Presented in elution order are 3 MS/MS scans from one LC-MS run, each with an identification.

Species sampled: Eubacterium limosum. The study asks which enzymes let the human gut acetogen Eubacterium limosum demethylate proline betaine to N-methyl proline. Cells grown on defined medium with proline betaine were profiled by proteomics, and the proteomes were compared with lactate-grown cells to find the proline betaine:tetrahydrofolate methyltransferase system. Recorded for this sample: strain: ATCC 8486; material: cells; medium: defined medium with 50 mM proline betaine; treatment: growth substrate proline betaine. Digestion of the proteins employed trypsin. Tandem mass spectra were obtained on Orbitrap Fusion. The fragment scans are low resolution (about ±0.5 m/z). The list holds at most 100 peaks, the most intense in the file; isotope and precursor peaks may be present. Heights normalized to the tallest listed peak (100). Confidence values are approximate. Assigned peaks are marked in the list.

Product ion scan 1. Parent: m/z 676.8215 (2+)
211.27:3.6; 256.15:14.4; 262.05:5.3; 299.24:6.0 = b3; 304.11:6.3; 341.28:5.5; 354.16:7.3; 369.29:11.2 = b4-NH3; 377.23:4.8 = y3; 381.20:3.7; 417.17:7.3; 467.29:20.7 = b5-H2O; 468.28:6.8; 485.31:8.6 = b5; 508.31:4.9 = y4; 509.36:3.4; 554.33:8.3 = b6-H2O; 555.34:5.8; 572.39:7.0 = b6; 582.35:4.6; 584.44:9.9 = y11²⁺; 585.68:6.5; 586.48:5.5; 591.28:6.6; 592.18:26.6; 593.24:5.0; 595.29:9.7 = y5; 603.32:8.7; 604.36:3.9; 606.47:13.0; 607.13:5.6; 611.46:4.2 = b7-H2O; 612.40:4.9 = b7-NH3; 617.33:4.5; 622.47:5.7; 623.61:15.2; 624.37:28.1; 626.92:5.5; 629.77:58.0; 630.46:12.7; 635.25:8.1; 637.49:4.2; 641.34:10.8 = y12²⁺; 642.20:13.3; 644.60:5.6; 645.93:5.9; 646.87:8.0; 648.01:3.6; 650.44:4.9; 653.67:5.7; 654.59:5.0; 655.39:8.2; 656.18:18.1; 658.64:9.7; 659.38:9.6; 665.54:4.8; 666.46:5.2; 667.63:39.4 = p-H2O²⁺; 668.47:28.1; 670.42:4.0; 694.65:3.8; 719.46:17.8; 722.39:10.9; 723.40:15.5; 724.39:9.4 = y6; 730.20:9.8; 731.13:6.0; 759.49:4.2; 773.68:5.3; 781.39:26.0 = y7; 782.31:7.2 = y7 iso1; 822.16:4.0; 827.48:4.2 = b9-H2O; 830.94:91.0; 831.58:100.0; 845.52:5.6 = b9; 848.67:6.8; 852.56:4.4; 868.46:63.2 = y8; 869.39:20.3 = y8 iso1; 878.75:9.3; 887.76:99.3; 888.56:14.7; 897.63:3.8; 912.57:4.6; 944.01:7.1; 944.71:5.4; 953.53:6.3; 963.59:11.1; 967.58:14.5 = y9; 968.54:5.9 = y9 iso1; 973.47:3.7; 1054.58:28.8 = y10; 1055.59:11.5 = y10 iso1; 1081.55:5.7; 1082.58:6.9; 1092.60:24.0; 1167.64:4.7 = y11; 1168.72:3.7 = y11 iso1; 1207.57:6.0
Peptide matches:
1) ANISVSGESMTEK | 0.99
Chemical formula: C54H93N15O23S | Precursor error: -0.4 ppm | Order not shown by the fragments: T11-K13

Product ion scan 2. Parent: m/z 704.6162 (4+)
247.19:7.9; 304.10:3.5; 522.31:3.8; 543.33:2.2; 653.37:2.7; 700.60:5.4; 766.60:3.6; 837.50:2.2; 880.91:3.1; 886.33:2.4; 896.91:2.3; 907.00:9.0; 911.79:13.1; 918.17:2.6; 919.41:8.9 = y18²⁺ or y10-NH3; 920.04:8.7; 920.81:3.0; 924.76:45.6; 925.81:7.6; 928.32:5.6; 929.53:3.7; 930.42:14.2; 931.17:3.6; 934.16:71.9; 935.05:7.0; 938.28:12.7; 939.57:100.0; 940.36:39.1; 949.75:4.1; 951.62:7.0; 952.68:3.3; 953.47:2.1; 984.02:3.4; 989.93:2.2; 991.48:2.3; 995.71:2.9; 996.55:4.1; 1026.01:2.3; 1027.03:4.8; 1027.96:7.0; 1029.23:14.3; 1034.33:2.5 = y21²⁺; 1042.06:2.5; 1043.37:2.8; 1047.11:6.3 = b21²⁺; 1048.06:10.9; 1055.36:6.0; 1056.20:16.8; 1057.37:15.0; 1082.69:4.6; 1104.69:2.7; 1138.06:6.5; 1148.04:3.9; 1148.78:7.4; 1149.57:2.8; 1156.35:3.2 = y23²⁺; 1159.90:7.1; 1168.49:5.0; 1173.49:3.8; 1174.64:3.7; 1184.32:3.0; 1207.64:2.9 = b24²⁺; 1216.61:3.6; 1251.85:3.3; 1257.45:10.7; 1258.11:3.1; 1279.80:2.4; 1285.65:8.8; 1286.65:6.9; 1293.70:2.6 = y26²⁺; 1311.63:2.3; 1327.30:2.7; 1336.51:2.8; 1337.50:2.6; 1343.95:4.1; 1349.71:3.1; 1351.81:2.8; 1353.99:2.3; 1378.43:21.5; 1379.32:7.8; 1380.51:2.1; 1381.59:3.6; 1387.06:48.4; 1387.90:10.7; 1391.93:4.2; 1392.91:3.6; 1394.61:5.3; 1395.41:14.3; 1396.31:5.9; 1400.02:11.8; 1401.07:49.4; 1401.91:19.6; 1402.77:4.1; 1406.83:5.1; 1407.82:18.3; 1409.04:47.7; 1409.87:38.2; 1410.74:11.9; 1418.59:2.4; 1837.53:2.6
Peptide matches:
1) QTGFAMLATGSVQEVMDLGGVAHLAAIK | 0.85
Chemical formula: C123H203N33O38S2 | Precursor error: -1.8 ppm | From protein: Pyruvate:ferredoxin oxidoreductase (nifJ, A0AAC9W427) | Protein positions: 135-162 | Order not shown by the fragments: Q1-T2, G3-A5, M6-L7, A8-V21, A22-L24, A25-K28

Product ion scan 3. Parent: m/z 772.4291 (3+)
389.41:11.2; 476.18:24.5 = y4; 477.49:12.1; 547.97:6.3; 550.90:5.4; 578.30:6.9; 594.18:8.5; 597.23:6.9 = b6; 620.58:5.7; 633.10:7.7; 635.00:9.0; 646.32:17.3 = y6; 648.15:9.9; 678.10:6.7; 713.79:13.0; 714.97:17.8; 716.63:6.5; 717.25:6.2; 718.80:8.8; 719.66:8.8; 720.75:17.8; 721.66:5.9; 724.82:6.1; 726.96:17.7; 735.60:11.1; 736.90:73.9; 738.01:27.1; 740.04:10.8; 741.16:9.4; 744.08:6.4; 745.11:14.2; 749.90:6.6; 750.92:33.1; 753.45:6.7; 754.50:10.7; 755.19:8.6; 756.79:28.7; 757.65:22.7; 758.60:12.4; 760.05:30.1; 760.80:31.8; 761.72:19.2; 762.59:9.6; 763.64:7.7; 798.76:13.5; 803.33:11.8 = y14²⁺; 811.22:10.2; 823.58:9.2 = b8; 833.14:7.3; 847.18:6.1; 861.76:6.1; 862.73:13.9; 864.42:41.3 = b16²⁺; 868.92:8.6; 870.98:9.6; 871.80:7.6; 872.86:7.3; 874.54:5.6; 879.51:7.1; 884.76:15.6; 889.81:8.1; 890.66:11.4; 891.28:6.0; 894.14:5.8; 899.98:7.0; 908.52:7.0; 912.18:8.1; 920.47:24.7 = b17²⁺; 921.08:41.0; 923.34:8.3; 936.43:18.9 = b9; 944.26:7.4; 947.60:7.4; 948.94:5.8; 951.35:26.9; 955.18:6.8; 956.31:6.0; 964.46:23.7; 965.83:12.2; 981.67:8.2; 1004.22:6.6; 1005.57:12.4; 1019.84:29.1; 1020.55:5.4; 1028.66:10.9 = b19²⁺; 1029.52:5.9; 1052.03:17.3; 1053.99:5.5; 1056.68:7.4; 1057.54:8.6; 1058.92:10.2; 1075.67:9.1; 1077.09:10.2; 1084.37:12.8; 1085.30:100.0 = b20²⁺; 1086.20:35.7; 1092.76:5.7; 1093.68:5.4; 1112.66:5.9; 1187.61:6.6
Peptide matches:
1) LGSLEPLLLTEEFVQGLSEIK | 0.90
Chemical formula: C106H175N23O34 | Precursor error: -0.7 ppm | Order not shown by the fragments: L1-P6, T10-Q15, S18-E19